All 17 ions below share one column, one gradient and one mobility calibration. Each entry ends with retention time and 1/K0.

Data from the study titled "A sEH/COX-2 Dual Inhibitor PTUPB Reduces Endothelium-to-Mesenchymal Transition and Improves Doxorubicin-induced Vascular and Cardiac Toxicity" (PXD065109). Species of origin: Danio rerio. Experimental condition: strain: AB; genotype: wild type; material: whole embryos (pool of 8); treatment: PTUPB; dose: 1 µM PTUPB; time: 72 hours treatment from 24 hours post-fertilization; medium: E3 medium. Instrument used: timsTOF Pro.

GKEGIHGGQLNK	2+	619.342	17.6	0.885
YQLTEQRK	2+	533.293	20.1	0.854
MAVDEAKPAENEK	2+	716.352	21.3	0.946
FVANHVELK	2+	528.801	27.2	0.866
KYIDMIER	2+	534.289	31.1	0.861
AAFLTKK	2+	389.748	21.3	0.710
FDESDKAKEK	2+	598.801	15.7	0.888
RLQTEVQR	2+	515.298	19.1	0.830
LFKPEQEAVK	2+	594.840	25.8	0.931
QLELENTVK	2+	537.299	30.2	0.833
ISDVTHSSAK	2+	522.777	16.6	0.834
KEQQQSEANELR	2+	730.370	18.7	0.940
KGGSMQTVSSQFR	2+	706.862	25.9	0.945
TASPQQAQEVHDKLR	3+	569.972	22.5	0.833
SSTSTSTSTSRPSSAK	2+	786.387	15.7	1.035
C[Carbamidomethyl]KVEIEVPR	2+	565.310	30.3	0.858
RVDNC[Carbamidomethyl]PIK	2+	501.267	18.8	0.798